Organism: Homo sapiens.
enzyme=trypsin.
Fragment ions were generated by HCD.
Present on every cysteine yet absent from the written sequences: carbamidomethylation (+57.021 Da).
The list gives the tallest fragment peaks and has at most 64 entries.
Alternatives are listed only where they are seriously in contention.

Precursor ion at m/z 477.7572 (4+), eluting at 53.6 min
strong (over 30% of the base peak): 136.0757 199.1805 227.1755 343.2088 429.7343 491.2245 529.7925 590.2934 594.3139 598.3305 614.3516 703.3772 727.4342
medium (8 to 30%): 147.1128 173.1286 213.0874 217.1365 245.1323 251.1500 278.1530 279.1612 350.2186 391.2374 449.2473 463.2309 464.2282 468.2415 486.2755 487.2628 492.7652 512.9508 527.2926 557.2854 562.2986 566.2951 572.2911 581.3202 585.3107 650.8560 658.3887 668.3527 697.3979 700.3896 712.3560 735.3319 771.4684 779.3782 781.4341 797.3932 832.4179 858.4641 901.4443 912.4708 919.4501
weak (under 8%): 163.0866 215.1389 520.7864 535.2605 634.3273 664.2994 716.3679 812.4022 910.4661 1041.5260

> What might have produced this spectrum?
EELHVLESLSSRHLMK
Reliability: 99%

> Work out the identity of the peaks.
y1 at 147.1128 | internal LM-28 at 217.1365 | internal LM at 245.1323 | internal LH at 251.1500 | y2 at 278.1530 | internal LHV at 350.2186 | y3 at 391.2374 | y7^2+ at 429.7343 | y8^2+ at 486.2755 | b4-18 at 491.2245 | y13^3+ at 512.9508 | y9-18^2+ at 520.7864 | y9^2+ at 529.7925 | y10-18^2+ at 585.3107 | b5-18 at 590.2934 | y10^2+ at 594.3139 | y11^2+ at 650.8560 | y12^2+ at 700.3896 | b6-18 at 703.3772 | b7-18 at 832.4179 | y7 at 858.4641 | b8-18 at 919.4501

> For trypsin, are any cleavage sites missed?
1 in total, after R12.

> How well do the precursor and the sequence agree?
By calculation the m/z is 477.7556, which means an error of +3.3 ppm.

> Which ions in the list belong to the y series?
y1, y2, y3, y7, y8, y9, y10, y11, y12 and y13.